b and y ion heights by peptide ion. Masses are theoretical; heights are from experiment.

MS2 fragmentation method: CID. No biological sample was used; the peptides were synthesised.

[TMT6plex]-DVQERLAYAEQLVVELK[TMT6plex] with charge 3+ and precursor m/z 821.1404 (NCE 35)
-----
pico 345.197 intens. 60 b1
pico 376.276 intens. 170 y1
pico 429.238 intens. 30 b5++
pico 444.266 intens. 20 b2
pico 485.780 intens. 10 b6++
pico 489.360 intens. 280 y2
pico 521.298 intens. 30 b7++
pico 572.324 intens. 30 b3
pico 593.866 intens. 10 y8++
pico 602.830 intens. 70 b8++
pico 618.402 intens. 300 y3
pico 629.384 intens. 20 y9++
pico 638.348 intens. 70 b9++
pico 701.367 intens. 60 b4
pico 702.870 intens. 250 b10++
pico 717.471 intens. 519 y4
pico 766.899 intens. 999 b11++
pico 802.977 intens. 20 y12++
pico 823.441 intens. 290 b12++
pico 857.468 intens. 10 b5
pico 872.975 intens. 829 b13++
pico 881.027 intens. 100 y13++
pico 922.509 intens. 350 b14++
pico 929.623 intens. 100 y6
pico 945.549 intens. 20 y14++
pico 987.031 intens. 420 b15++
pico 1009.578 intens. 40 y15++
pico 1041.589 intens. 40 b7
pico 1043.573 intens. 150 b16++
pico 1057.682 intens. 60 y7
pico 1059.112 intens. 110 y16++
pico 1186.724 intens. 20 y8
pico 1204.652 intens. 30 b8
pico 1257.762 intens. 10 y9
pico 1275.689 intens. 30 b9
pico 1404.732 intens. 50 b10
pico 1532.791 intens. 20 b11
pico 1645.875 intens. 10 b12
-----

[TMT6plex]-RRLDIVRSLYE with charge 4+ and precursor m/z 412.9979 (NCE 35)
-----
pico 148.060 intens. 40 y1
pico 257.499 intens. 370 b4+++
pico 311.124 intens. 20 y2
pico 328.232 intens. 20 b3++
pico 380.251 intens. 10 b7+++
pico 385.745 intens. 30 b4++
pico 386.271 intens. 20 b1
pico 442.287 intens. 10 b5++
pico 446.956 intens. 290 b9+++
pico 491.822 intens. 240 b6++
pico 501.310 intens. 999 b10+++
pico 669.930 intens. 20 b9++
pico 879.493 intens. 30 y7
-----

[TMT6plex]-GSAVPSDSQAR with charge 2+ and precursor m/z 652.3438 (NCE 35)
-----
pico 287.192 intens. 50 b1
pico 374.224 intens. 60 b2
pico 445.261 intens. 270 b3
pico 461.247 intens. 999 y4
pico 544.329 intens. 719 b4
pico 576.274 intens. 30 y5
pico 641.382 intens. 20 b5
pico 663.306 intens. 20 y6
pico 728.414 intens. 30 b6
pico 760.358 intens. 440 y7
pico 843.441 intens. 869 b7
pico 859.427 intens. 90 y8
pico 930.473 intens. 110 b8
pico 1017.496 intens. 50 y10
pico 1058.532 intens. 60 b9
pico 1129.569 intens. 90 b10
-----

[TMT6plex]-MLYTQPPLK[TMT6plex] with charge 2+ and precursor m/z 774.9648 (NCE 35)
-----
pico 361.211 intens. 90 b1
pico 376.276 intens. 70 y1
pico 474.295 intens. 130 b2
pico 489.360 intens. 20 y2
pico 586.413 intens. 100 y3
pico 637.358 intens. 170 b3
pico 683.465 intens. 999 y4
pico 738.406 intens. 140 b4
pico 811.524 intens. 40 y5
pico 866.464 intens. 569 b5
pico 912.572 intens. 130 y6
pico 963.517 intens. 20 b6
pico 1075.635 intens. 120 y7
pico 1173.654 intens. 30 b8
pico 1188.719 intens. 70 y8
-----

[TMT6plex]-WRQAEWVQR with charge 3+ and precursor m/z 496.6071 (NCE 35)
-----
pico 175.119 intens. 230 y1
pico 286.679 intens. 330 b2++
pico 294.666 intens. 30 y4++
pico 303.178 intens. 130 y2
pico 350.708 intens. 70 b3++
pico 386.227 intens. 70 b4++
pico 394.706 intens. 30 y6++
pico 402.246 intens. 300 y3
pico 416.250 intens. 90 b1
pico 450.748 intens. 709 b5++
pico 458.735 intens. 40 y7++
pico 536.786 intens. 40 y8++
pico 543.788 intens. 699 b6++
pico 572.351 intens. 120 b2
pico 588.325 intens. 789 y4
pico 593.322 intens. 779 b7++
pico 657.351 intens. 999 b8++
pico 700.409 intens. 20 b3
pico 717.368 intens. 210 y5
pico 771.446 intens. 20 b4
pico 788.405 intens. 200 y6
pico 900.489 intens. 50 b5
pico 916.464 intens. 130 y7
pico 1086.568 intens. 80 b6
pico 1185.637 intens. 60 b7
-----

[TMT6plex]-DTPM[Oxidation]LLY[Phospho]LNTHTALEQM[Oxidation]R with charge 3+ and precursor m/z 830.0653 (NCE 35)
-----
pico 345.197 intens. 30 b1
pico 346.673 intens. 10 y5++
pico 446.245 intens. 30 b2
pico 450.213 intens. 30 y3
pico 501.245 intens. 20 y8++
pico 543.298 intens. 40 b3
pico 551.769 intens. 20 y9++
pico 579.255 intens. 50 y4
pico 665.333 intens. 30 y11++
pico 690.333 intens. 60 b4
pico 692.340 intens. 60 y5
pico 763.377 intens. 80 y6
pico 786.847 intens. 100 y12++
pico 803.417 intens. 999 b5
pico 812.886 intens. 160 b11++
pico 863.410 intens. 40 b12++
pico 864.424 intens. 100 y7
pico 898.928 intens. 50 b13++
pico 899.932 intens. 20 y14++
pico 916.501 intens. 40 b6
pico 955.470 intens. 80 b14++
pico 973.449 intens. 10 y15++
pico 1001.483 intens. 40 y8
pico 1019.992 intens. 110 b15++
pico 1021.976 intens. 60 y16++
pico 1072.499 intens. 50 y17++
pico 1084.021 intens. 30 b16++
pico 1102.531 intens. 30 y9
pico 1157.539 intens. 20 b17++
pico 1159.531 intens. 40 b7
pico 1216.574 intens. 30 y10
pico 1272.615 intens. 20 b8
pico 1386.658 intens. 20 b9
-----

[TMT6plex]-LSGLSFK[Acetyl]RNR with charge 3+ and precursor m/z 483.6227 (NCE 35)
-----
pico 175.119 intens. 190 y1
pico 223.135 intens. 20 y3++
pico 289.162 intens. 210 y2
pico 308.188 intens. 50 y4++
pico 343.254 intens. 160 b1
pico 381.722 intens. 120 y5++
pico 425.238 intens. 110 y6++
pico 430.286 intens. 270 b2
pico 445.263 intens. 40 y3
pico 487.308 intens. 430 b3
pico 502.803 intens. 20 b7++
pico 510.291 intens. 110 y8++
pico 553.807 intens. 609 y9++
pico 580.853 intens. 300 b8++
pico 600.392 intens. 999 b4
pico 615.369 intens. 70 y4
pico 637.875 intens. 949 b9++
pico 687.424 intens. 549 b5
pico 762.437 intens. 20 y5
pico 834.492 intens. 130 b6
pico 849.469 intens. 20 y6
pico 1004.598 intens. 30 b7
-----

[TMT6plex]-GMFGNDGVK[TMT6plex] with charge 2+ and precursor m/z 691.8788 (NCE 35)
-----
pico 287.192 intens. 60 b1
pico 376.276 intens. 220 y1
pico 418.232 intens. 120 b2
pico 475.344 intens. 20 y2
pico 532.366 intens. 959 y3
pico 565.301 intens. 100 b3
pico 622.322 intens. 50 b4
pico 647.393 intens. 60 y4
pico 736.365 intens. 80 b5
pico 761.435 intens. 30 y5
pico 818.457 intens. 150 y6
pico 851.392 intens. 999 b6
pico 908.413 intens. 60 b7
pico 965.525 intens. 140 y7
pico 1007.482 intens. 130 b8
pico 1096.566 intens. 40 y8
-----

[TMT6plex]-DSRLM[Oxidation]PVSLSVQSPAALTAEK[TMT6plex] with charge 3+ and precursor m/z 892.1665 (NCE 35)
-----
pico 345.197 intens. 190 b1
pico 376.276 intens. 285 y1
pico 473.255 intens. 95 b6++
pico 505.318 intens. 333 y2
pico 515.311 intens. 190 y8++
pico 522.789 intens. 95 b7++
pico 558.827 intens. 48 y9++
pico 566.305 intens. 48 b8++
pico 576.355 intens. 428 y3
pico 622.847 intens. 143 b9++
pico 666.363 intens. 190 b10++
pico 677.403 intens. 904 y4
pico 701.414 intens. 95 b4
pico 715.897 intens. 285 b11++
pico 772.448 intens. 95 y13++
pico 779.927 intens. 809 b12++
pico 790.487 intens. 523 y5
pico 815.964 intens. 48 y14++
pico 823.443 intens. 666 b13++
pico 848.450 intens. 190 b5
pico 861.524 intens. 380 y6
pico 865.498 intens. 714 y15++
pico 907.488 intens. 238 b15++
pico 932.561 intens. 143 y7
pico 943.006 intens. 333 b16++
pico 987.543 intens. 48 y17++
pico 999.548 intens. 666 b17++
pico 1029.614 intens. 999 y8
pico 1044.571 intens. 143 b7
pico 1050.072 intens. 190 b18++
pico 1085.591 intens. 190 b19++
pico 1116.646 intens. 428 y9
pico 1150.112 intens. 143 b20++
pico 1165.651 intens. 190 y20++
pico 1244.687 intens. 238 b9
pico 1430.787 intens. 143 b11
pico 1558.846 intens. 95 b12
pico 1645.878 intens. 95 b13
-----

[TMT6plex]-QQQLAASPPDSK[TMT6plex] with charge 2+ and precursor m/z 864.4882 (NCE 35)
-----
pico 358.229 intens. 80 b1
pico 376.276 intens. 50 y1
pico 463.308 intens. 719 y2
pico 486.287 intens. 90 b2
pico 578.335 intens. 50 y3
pico 614.346 intens. 210 b3
pico 675.387 intens. 150 y4
pico 727.430 intens. 310 b4
pico 772.440 intens. 999 y5
pico 798.467 intens. 470 b5
pico 859.472 intens. 10 y6
pico 869.504 intens. 230 b6
pico 930.509 intens. 220 y7
pico 956.536 intens. 769 b7
pico 1001.547 intens. 230 y8
pico 1053.589 intens. 10 b8
pico 1114.631 intens. 100 y9
pico 1242.689 intens. 30 y10
pico 1265.669 intens. 400 b10
pico 1352.701 intens. 30 b11
pico 1370.748 intens. 60 y11
-----